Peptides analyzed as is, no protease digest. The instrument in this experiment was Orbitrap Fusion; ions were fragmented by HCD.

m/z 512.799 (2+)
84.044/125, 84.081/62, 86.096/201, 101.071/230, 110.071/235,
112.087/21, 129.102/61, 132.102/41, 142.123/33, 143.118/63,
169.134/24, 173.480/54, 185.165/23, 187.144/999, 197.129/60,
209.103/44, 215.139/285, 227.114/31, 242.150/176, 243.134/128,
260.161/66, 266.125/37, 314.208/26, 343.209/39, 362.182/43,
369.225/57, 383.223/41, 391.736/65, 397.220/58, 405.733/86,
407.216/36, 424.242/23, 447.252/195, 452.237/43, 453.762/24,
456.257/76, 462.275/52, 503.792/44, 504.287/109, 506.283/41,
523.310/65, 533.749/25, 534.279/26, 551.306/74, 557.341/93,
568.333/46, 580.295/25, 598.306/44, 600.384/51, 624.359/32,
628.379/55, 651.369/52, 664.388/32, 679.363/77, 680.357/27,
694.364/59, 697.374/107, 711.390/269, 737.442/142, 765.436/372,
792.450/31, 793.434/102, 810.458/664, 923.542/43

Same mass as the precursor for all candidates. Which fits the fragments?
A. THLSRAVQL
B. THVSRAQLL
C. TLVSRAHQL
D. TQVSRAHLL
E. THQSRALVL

Choice C, TLVSRAHQL.

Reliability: very strong, 99%
Fragment matches:
84.044 imm Q-NH3
86.096 imm L/I
101.071 imm Q
110.071 imm H
112.087 imm R-NH3
132.102 y1
187.144 a2
197.129 b2-H2O
209.103 int(AH)
215.139 b2
242.150 y2-H2O
243.134 y2-NH3
260.161 y2
266.125 int(HQ)
314.208 b3
343.209 int(VSR)
383.223 b7 2+
397.220 y3
405.733 y7 2+
447.252 b8 2+
452.237 int(SRAH)
453.762 y8-NH3 2+
462.275 y8 2+
503.792 prec-H2O 2+
504.287 prec-NH3 2+
557.341 b5
600.384 a6
624.359 y5
628.379 b6
694.364 y6-NH3
711.390 y6
737.442 a7
765.436 b7
792.450 y7-H2O
793.434 y7-NH3
810.458 y7
923.542 y8